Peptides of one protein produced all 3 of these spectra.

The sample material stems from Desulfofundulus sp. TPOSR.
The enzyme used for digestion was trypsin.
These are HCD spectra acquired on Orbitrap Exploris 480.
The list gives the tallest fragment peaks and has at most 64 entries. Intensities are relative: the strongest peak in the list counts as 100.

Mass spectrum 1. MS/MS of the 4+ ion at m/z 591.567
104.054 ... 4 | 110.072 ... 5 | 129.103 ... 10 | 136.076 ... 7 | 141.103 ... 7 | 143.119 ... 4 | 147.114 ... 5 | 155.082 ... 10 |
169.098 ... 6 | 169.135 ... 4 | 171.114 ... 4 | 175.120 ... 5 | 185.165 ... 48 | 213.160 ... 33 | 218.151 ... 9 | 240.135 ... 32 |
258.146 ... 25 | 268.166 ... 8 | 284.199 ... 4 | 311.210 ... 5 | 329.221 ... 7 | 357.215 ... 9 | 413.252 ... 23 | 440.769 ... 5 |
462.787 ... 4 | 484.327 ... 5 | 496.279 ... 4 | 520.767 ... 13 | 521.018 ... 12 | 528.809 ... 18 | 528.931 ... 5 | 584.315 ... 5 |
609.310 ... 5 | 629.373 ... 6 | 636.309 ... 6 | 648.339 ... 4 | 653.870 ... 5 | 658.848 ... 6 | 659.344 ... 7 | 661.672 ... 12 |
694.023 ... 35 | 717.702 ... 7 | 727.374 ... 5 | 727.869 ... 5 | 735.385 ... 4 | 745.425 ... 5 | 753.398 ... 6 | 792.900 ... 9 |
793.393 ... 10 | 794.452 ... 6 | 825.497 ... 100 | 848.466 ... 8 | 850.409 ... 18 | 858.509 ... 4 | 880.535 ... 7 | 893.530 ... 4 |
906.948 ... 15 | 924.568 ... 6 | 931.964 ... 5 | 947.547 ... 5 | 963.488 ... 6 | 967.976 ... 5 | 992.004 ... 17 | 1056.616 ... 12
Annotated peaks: 147.114 = y1 +K; 218.151 = y2 +A; 648.339 = y6; 609.310 = y10(2+); 658.848 = y11(2+) +V; 727.374 = y12(2+) +H; 792.900 = y13(2+) +M; 528.931 = y13(3+); 850.409 = y14(2+) +D; 906.948 = y15(2+) +I; 963.488 = y16(2+) +L; 992.004 = y17(2+) +G; 661.672 = y17(3+); 694.023 = y18(3+) +P; 520.767 = y18(4+); 717.702 = y19(3+) +A; 213.160 = b2 +LV; 284.199 = b3 +A; 129.103 = y1-18; 185.165 = a2; 268.166 = internal-VAP; 496.279 = internal-PGLID; 104.054 = Imm-M; 110.072 = Imm-H; 521.018 = y18(4+) iso1; 659.344 = y11(2+) iso1; 727.869 = y12(2+) iso1
Proposed sequence: LVAPGLIDMHVHFREPGFEAK 0.99
Apparently also in the isolation window: GSIVPVINLNR (2+, m/z 591.36): 175.120 = y1; 258.146 = b3; 357.215 = b4; 629.373 = y5; 825.497 = y7; 924.568 = y8

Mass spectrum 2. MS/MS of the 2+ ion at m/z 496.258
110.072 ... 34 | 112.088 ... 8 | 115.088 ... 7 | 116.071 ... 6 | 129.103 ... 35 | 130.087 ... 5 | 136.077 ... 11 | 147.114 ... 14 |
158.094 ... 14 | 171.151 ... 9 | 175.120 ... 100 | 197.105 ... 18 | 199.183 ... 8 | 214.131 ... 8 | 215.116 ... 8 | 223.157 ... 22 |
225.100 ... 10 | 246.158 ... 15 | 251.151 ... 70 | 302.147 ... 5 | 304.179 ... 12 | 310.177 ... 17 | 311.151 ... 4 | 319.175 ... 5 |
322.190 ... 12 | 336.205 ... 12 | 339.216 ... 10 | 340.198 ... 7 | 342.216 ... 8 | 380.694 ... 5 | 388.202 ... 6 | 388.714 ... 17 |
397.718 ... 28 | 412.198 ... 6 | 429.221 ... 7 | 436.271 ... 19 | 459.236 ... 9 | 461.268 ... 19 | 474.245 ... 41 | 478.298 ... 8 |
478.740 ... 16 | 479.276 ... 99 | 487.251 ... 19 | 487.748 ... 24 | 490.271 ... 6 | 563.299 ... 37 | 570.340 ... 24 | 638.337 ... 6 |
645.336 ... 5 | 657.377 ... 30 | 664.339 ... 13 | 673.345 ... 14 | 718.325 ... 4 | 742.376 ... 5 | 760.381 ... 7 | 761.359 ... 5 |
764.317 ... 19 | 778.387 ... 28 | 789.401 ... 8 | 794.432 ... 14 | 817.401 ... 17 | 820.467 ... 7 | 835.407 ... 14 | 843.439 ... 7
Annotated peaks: 175.120 = y1 +R; 319.175 = y3 +SG; 563.299 = y5 +PF; 664.339 = y6 +T; 778.387 = y7 +N; 214.131 = b2 +GR; 429.221 = b4 +NT; 215.116 = b4(2+); 673.345 = b6 +PF; 760.381 = b7 +S; 380.694 = b7(2+); 817.401 = b8 +G; 158.094 = y1-17; 302.147 = y3-17; 761.359 = y7-17; 459.236 = y8-17(2+); 197.105 = b2-17; 311.151 = b3-17; 412.198 = b4-17; 742.376 = b7-18; 789.401 = a8; 487.251 = p-18(2+); 487.748 = p-17(2+); 112.088 = Imm-R-17
Proposed sequence: GRNTPFSGR 0.99

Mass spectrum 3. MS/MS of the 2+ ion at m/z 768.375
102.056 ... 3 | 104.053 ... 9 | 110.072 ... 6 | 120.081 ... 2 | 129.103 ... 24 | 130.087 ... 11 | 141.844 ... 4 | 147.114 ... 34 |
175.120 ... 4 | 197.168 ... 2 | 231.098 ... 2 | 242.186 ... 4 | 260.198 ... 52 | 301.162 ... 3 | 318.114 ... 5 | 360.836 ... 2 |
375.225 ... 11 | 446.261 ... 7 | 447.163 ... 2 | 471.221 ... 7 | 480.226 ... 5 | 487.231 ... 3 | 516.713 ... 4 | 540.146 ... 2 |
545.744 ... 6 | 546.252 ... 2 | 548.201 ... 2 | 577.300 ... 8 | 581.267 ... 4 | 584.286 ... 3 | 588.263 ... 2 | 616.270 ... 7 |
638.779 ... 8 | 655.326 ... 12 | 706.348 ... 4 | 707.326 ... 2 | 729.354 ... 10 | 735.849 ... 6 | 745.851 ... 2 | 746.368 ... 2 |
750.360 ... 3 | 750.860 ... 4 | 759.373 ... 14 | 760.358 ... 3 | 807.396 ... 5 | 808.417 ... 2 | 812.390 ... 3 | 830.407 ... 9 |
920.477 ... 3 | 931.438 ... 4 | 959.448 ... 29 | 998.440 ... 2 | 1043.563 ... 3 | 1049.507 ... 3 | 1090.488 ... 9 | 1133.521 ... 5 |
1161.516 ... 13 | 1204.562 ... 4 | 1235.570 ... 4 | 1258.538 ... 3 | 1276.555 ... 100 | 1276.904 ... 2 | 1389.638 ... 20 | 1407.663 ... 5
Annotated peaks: 147.114 = y1 +K; 260.198 = y2 +L; 375.225 = y3 +D; 446.261 = y4 +A; 577.300 = y5 +M; 706.348 = y6 +E; 807.396 = y7 +T; 920.477 = y8 +L; 1049.507 = y9 +E; 1235.570 = y11 +GE; 301.162 = b3 +GSR; 487.231 = b5 +GE; 616.270 = b6 +E; 729.354 = b7 +L; 830.407 = b8 +T; 959.448 = b9 +E; 480.226 = b9(2+); 1090.488 = b10 +M; 545.744 = b10(2+); 1161.516 = b11 +A; 581.267 = b11(2+); 1276.555 = b12 +D; 638.779 = b12(2+); 1389.638 = b13 +L; 129.103 = y1-18; 130.087 = y1-17; 242.186 = y2-18; 812.390 = b8-18; 471.221 = b9-18(2+); 1258.538 = b12-18; 759.373 = p-18(2+); 231.098 = internal-TE; 318.114 = internal-MAD; 102.056 = Imm-E; 104.053 = Imm-M
Proposed sequence: GSRGEELTEMADLK 0.99

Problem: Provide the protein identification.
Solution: Dihydroorotase (pyrC, A0A1M6BSX6, Desulfofundulus thermosubterraneus).

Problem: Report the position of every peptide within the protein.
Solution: LVAPGLIDMHVHFREPGFEAK (52-72), GSRGEELTEMADLK (130-143), GRNTPFSGR (398-406).

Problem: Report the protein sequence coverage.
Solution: covered=44; length=431 residues; coverage=10%